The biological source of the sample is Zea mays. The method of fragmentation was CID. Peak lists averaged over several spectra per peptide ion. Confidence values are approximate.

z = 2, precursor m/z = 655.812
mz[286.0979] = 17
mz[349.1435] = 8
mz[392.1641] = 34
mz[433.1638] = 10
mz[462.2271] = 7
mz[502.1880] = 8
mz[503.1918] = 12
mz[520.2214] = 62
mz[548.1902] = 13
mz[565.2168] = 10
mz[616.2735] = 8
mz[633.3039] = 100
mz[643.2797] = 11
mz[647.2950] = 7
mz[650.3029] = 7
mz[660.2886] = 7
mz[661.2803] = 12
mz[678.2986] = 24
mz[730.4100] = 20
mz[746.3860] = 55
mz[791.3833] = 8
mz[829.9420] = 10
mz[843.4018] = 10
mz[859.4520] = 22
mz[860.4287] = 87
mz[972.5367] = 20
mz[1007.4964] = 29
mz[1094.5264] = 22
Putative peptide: DTSFNLLQGC(+57.02)R
P(correct): 99%
Elemental formula: C54H87N17O19S | Calculated monoisotopic mass: 1309.6085 Da | Bond coverage: 7 of 10
Peak annotations: 392.16 [y3 +GC(+57.02)R]; 520.22 [y4 +Q]; 633.30 [y5 +L]; 746.39 [y6 +L]; 860.43 [y7 +N]; 1007.50 [y8 +F]; 1094.53 [y9 +S]; 565.22 [b5]; 678.30 [b6 +L]; 791.38 [b7 +L]; 503.19 [y4-NH3]; 616.27 [y5-NH3]; 843.40 [y7-NH3]; 286.10 [b3-H2O]; 433.16 [b4-H2O]; 548.19 [b5-NH3]; 660.29 [b6-H2O]; 650.30 [a6]; 647.30 [p-NH3^2]; 349.14 [internal SFN]; 462.23 [internal SFNL]